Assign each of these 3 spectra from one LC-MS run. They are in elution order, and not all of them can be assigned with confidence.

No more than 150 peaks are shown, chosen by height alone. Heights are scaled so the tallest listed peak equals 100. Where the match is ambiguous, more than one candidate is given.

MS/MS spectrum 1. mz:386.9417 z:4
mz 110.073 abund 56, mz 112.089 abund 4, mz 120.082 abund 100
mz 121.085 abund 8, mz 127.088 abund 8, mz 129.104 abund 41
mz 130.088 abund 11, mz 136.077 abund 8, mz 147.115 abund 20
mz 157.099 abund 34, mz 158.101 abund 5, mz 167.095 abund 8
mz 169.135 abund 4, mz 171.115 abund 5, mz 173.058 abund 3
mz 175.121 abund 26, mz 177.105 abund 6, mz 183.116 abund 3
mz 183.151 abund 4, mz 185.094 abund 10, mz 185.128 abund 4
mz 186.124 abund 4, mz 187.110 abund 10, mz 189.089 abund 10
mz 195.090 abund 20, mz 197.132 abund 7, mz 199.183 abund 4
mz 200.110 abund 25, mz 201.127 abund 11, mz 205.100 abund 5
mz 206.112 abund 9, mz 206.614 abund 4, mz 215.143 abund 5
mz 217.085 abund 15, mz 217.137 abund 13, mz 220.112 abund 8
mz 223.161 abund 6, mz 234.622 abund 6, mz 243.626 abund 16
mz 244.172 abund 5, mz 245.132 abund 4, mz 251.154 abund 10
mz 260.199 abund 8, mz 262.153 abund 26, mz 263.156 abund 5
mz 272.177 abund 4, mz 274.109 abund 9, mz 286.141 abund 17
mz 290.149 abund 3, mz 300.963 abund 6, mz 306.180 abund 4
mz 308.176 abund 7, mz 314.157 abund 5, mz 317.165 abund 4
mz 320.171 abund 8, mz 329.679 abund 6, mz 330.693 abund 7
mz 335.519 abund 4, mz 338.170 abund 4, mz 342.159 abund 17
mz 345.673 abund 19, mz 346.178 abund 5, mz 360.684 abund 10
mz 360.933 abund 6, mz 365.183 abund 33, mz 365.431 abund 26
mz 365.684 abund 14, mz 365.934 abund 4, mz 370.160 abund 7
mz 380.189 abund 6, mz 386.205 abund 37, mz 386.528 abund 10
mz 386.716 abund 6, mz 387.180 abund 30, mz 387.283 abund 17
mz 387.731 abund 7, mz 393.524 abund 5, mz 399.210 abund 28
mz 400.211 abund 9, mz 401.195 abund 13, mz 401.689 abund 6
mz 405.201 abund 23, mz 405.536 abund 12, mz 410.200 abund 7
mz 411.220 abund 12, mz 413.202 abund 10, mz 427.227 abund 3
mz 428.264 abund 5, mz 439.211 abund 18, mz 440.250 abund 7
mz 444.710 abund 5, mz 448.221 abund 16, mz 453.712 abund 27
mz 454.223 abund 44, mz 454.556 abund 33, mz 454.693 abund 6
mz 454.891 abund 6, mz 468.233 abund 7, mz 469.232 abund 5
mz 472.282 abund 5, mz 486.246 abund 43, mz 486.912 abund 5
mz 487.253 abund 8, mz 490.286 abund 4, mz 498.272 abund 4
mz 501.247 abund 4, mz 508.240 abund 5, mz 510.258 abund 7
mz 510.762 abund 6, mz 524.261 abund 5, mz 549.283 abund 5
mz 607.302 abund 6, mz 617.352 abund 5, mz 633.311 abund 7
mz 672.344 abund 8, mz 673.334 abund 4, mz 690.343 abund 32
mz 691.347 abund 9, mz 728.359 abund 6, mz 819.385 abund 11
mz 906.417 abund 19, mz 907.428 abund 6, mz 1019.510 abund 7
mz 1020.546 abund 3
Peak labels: 175.121: y1, 262.153: y2, 399.210: y3, 200.110: y3^2, 486.246: y4, 243.626: y4^2, 633.311: y5, 317.165: y5^2, 690.343: y6, 345.673: y6^2, 819.385: y7, 410.200: y7^2, 906.417: y8, 453.712: y8^2, 1019.510: y9, 510.258: y9^2, 607.302: y11^2, 405.201: y11^3, 454.223: y12^3, 365.183: y13^4, 185.094: b2, 320.171: b6^2, 468.233: y4-H2O, 234.622: y4-H2O^2, 401.195: y7-H2O^2, 401.689: y7-NH3^2, 444.710: y8-H2O^2, 501.247: y9-H2O^2, 314.157: b3-H2O, 508.240: b5-H2O, 157.099: a2, 167.095: int GH-CO, 177.105: int FG-CO, 183.116: int LS-H2O, 189.089: int SE-CO, 195.090: int GH, 201.127: int LS, 205.100: int FG, 217.085: int SE, 217.137: int PF-CO, 245.132: int PF, 251.154: int HL, 308.176: int GHL, 342.159: int FGH, 439.211: int PFGH, 110.073: imm(H), 112.089: imm(R-NH3), 120.082: imm(F), 121.085: imm(F) iso1, 158.101: a2 iso1, 263.156: y2 iso1, 346.178: y6^2 iso1, 365.431: y13^4 iso1, 365.684: y13^4 iso2, 365.934: y13^4 iso3, 400.211: y3 iso1, 405.536: y11^3 iso1, 454.556: y12^3 iso1, 454.891: y12^3 iso2, 487.253: y4 iso1, 510.762: y9^2 iso1, 691.347: y6 iso1, 907.428: y8 iso1
Likeliest peptide: SPFGHLSEGFSHSR - very high, 99%
Modifications: none; Protein's organism: Homo sapiens; Neutral mass: 1543.738 Da

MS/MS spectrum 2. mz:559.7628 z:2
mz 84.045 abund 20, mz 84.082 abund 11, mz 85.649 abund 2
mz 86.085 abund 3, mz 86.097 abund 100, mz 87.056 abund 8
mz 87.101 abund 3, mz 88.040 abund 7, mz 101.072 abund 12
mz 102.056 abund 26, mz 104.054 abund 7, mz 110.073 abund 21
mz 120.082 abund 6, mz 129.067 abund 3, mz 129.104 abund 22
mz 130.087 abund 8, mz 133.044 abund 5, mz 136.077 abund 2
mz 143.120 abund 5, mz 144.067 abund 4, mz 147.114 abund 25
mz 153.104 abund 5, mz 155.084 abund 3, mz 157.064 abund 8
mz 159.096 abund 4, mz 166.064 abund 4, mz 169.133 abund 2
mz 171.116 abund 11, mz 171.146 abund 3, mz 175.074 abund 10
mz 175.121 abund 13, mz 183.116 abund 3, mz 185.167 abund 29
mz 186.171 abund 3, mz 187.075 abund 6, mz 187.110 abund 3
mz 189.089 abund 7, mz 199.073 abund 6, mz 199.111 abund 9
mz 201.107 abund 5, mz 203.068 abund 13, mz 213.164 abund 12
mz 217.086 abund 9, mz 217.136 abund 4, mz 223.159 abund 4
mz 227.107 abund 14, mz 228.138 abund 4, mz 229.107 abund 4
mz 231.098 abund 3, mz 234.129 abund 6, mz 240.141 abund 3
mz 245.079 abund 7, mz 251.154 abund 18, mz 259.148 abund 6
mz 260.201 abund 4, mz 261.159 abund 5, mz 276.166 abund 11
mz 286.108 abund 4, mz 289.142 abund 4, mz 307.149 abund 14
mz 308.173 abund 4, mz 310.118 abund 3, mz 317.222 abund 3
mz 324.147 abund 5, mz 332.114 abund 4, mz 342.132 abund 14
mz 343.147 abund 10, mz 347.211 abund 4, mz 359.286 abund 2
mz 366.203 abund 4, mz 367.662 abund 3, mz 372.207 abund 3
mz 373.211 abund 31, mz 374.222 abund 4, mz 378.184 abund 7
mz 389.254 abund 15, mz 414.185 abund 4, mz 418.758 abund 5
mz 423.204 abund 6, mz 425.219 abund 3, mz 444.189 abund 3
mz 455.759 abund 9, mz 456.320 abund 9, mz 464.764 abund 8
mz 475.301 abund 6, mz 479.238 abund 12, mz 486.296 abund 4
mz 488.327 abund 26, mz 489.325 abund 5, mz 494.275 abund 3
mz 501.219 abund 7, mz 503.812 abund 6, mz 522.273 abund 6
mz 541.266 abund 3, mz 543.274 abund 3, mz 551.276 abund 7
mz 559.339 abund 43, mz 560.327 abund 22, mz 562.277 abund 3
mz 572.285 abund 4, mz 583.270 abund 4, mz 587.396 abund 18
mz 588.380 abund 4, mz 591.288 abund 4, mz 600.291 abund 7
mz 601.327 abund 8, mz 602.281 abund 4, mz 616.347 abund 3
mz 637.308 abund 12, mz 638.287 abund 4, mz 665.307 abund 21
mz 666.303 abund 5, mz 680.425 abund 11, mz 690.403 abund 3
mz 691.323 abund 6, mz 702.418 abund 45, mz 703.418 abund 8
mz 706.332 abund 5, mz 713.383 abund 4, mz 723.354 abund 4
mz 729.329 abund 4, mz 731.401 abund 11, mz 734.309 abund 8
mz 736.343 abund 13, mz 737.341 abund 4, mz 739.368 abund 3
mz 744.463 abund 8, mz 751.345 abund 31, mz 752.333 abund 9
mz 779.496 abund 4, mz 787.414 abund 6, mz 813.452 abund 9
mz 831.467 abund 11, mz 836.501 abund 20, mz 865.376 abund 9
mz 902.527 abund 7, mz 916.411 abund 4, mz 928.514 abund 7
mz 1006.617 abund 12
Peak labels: 147.114: y1, 373.211: y3, 486.296: y4, 601.327: y5, 787.414: y6, 203.068: b2, 332.114: b3, 129.104: y1-H2O, 130.087: y1-NH3, 175.074: a2, 84.045: imm(E-H2O), 84.082: imm(K-NH3), 86.097: imm(L/I), 88.040: imm(D), 102.056: imm(E), 159.096: imm(W), 87.101: imm(L/I) iso1
Likeliest peptide: SDEWDIPEK - high, 90%
Modifications: none; Protein's organism: Homo sapiens; Neutral mass: 1117.511 Da

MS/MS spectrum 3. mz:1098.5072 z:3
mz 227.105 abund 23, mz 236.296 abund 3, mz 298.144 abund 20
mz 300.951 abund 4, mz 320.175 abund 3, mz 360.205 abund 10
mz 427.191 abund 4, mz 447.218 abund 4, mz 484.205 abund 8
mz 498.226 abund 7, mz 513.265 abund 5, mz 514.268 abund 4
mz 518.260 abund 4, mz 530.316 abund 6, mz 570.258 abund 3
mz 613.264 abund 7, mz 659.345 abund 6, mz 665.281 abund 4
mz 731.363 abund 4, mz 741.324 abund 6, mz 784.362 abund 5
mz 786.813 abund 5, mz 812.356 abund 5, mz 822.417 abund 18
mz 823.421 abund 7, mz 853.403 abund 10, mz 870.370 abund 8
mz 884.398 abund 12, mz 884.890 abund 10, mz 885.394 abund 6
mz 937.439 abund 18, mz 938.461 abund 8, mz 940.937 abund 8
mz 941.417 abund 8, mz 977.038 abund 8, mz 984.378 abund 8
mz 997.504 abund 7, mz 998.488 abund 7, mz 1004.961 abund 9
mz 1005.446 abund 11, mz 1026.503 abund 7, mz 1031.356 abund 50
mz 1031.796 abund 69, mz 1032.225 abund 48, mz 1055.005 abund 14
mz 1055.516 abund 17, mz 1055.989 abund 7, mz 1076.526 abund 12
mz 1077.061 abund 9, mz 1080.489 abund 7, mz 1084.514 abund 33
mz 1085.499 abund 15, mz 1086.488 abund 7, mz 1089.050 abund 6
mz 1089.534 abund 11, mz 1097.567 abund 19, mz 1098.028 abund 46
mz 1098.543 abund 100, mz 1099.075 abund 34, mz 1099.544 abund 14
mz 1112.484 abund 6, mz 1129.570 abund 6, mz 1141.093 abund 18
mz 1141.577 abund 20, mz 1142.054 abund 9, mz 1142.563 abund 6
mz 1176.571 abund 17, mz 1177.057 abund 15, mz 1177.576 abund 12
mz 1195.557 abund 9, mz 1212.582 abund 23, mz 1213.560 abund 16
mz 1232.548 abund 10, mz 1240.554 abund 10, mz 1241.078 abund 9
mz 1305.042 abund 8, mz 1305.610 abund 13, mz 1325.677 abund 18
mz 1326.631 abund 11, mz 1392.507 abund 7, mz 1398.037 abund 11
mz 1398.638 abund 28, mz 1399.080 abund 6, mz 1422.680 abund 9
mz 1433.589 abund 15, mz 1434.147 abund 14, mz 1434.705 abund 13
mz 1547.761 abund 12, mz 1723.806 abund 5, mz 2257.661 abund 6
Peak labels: 360.205: y3, 530.316: y5, 659.345: y6, 822.417: y7, 937.439: y8, 1084.514: y9, 1212.582: y10, 1325.677: y11, 997.504: y18^2, 1055.005: y19^2, 1176.571: y22^2, 1241.078: y23^2, 1305.610: y24^2, 1398.638: y26^2, 1434.147: y27^2, 298.144: b3, 427.191: b4, 498.226: b5, 1195.557: y10-NH3, 853.403: y16-NH3^2, 1232.548: y23-NH3^2, 823.421: y7 iso1
Likeliest peptide: AEPEAGEEQ[+0.9840]AGDDRDSGGPVLQFDYEAVANR - moderate, 80%
Neutral mass: 3292.500 Da

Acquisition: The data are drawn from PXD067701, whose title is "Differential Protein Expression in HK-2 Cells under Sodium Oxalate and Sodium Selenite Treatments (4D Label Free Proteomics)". Organism(s): Homo sapiens. Conditions of this sample: strain: HK-2; material: cells; treatment: sodium oxalate. Peptides were produced with trypsin as the protease. The instrument in this experiment was Q Exactive; ions were fragmented by HCD.